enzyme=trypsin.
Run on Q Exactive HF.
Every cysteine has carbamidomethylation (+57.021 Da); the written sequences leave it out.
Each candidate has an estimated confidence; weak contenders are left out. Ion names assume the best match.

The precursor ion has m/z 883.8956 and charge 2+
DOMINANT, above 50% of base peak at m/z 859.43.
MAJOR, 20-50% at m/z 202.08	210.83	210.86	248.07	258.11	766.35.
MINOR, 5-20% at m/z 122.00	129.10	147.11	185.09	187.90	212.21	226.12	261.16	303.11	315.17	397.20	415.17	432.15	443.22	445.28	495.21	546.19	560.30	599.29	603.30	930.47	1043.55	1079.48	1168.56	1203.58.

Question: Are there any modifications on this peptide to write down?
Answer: Nope.

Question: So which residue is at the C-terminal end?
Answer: Lysine (K)

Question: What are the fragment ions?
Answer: 147.11 (y1 +K), 261.16 (y2 +N), 445.28 (y4 +AL), 560.30 (y5 +D), 859.43 (y8 +PMA), 930.47 (y9 +A), 1043.55 (y10 +L), 1203.58 (y11 +C), 248.07 (b2 +SC), 129.10 (y1-H2O), 432.15 (b4-H2O), 546.19 (b5-H2O), 258.11 (internal ADA), 415.17 (internal PMAD), 599.29 (internal PMADAL)

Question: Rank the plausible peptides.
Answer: SCTTNCLAPMADALNK
Assignment confidence: confident

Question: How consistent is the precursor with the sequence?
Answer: m/z calculated: 883.8971. Resulting error: -1.7 ppm.